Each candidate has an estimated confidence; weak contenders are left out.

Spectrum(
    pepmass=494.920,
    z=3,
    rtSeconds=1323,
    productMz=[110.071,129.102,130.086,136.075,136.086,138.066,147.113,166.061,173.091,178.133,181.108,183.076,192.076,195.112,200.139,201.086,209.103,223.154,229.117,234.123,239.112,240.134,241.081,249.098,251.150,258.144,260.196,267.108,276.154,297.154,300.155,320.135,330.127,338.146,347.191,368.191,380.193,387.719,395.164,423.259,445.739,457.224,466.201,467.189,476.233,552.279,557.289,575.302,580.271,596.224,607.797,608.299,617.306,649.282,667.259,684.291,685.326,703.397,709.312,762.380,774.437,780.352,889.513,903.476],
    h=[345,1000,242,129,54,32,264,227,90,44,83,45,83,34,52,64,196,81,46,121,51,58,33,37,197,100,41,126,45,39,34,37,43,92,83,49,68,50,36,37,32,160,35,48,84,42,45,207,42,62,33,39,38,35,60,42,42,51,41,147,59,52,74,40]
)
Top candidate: KENSYSALQIDSK (0.90)
Monoisotopic mass: 1481.7362 Da | Bond coverage: 4 of 12 | Source protein: Uncharacterized protein (MEDL_52729, A0A8S3UCM7) | Position in protein: 1471-1483 | Precursor neutral mass: 1481.738 Da | Order taken from the database: K1-E2, N3-S6, L8-S12
Interpreted peaks: 147.113 is y1; 703.397 is y6; 774.437 is y7; 387.719 is y7^2+; 258.144 is b2; 709.312 is b6; 780.352 is b7; 129.102 is y1-H2O; 130.086 is y1-NH3; 240.134 is b2-H2O; 136.075 is imm. Y

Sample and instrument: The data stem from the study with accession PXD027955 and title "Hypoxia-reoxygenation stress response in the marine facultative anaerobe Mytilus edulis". organism=Mytilus edulis. Sample details: material: digestive gland mitochondria; extract: phosphoprotein enrichment; treatment: normoxic control. Protease for the digest: trypsin. Instrument: Q Exactive.